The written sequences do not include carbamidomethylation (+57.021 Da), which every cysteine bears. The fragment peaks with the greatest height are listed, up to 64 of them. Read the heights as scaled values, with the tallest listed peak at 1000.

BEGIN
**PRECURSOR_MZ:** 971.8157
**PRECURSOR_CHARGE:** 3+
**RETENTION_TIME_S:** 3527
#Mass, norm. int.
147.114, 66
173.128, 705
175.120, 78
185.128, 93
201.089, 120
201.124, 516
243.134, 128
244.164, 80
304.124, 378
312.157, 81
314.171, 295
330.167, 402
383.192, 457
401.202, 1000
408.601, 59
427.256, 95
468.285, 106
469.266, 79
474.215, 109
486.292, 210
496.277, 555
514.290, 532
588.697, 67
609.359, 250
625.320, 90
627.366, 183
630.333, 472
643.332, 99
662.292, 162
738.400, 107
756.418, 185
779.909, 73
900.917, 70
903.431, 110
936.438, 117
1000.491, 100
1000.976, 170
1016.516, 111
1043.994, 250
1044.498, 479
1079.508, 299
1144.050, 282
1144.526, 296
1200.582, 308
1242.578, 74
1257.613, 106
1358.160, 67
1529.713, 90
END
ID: SIEALLEASQAQDAQASRVEADQQQAR (0.99)
Mods: none
Formula: C118H197N39O47
Theoretical neutral mass: 2912.4224 Da
Share of listed intensity explained: 78%
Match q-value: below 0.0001
Protein match: Ribosome binding protein 1 (RRBP1, F1MDC1)
Position in protein: 1111-1137
Protein's organism: Bos taurus
Annotation:
  173.128 a2
  175.120 y1
  185.128 int(AL)
  201.089 int(EA)
  201.124 b2
  243.134 int(IE)
  312.157 b3-H2O
  314.171 int(IEA)
  330.167 b3
  383.192 b4-H2O
  401.202 b4
  427.256 int(IEAL)
  486.292 a5
  496.277 b5-H2O
  514.290 b5
  609.359 b6-H2O
  627.366 b6
  630.333 y5
  738.400 b7-H2O
  756.418 b7
  900.917 y16²⁺
  936.438 y17²⁺
  1000.491 y18²⁺
  1043.994 y19²⁺
  1044.498 y9
  1079.508 y20²⁺
  1144.050 y21²⁺
  1200.582 y22²⁺

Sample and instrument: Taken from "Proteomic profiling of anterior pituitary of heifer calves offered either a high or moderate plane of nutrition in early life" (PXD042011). The biological source of the sample is Bos taurus. Sample conditions: material: anterior pituitary; time: 21 weeks of age. Enzyme used for proteolysis: trypsin. Fragmentation: HCD; instrument: Q Exactive HF.